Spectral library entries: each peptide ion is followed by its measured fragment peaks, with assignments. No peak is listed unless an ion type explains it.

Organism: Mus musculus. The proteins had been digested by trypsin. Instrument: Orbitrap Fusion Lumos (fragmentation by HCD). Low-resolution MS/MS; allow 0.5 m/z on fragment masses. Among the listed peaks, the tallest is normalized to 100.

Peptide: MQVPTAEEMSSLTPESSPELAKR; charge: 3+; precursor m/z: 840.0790
1080.7, 100 <y(20)^2>
260.1, 82 <b(2)>
1130.3, 29 <y(21)^2>
1113.7, 28 <y(10)>
359.1, 23 <b(3)>
1071.6, 12 <y(20)-H2O^2>
243.1, 11 <b(2)-NH3>
1032.1, 11 <y(19)^2>
887.7, 11 <y(8)>
721.0, 11 <y(20)^3>
1114.5, 10 <y(10) 13C>
754.0, 10 <y(21)^3>
946.2, 10 <y(17)^2>
1214.6, 8 <y(11)>
175.1, 8 <y(1)>
713.4, 7 <y(6)>
342.2, 6 <b(3)-NH3>
598.4, 5 <y(5)-H2O>
303.3, 5 <y(2)>
360.2, 5 <b(3) 13C>
How sure: 0.99

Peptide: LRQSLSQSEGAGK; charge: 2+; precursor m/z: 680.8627
672.2, 100 <parent-H2O^2>
204.2, 46 <y(2)>
332.3, 41 <y(4)>
1157.6, 40 <b(11)>
1029.5, 31 <b(9)>
1158.5, 30 <b(11) 13C>
129.1, 30 <y(1)-H2O>
1214.6, 26 <b(12)>
548.3, 24 <y(6)>
147.1, 24 <y(1)>
598.4, 23 <b(5)>
1215.6, 20 <b(12) 13C>
1030.6, 20 <b(9) 13C>
813.4, 18 <b(7)>
407.3, 16 <b(7)^2>
1086.5, 16 <b(10)>
253.2, 14 <b(2)-NH3>
275.1, 12 <y(3)>
270.2, 12 <b(2)>
599.4, 12 <b(5) 13C>
900.6, 12 <b(8)>
186.1, 10 <y(2)-H2O>
763.3, 10 <y(8)>
814.4, 9 <b(7) 13C>
963.3, 8 <y(10)>
1087.6, 8 <b(10) 13C>
1091.5, 7 <y(11)>
1129.6, 7 <a(11)>
901.4, 6 <b(8) 13C>
381.2, 5 <b(3)-NH3>
How sure: 0.99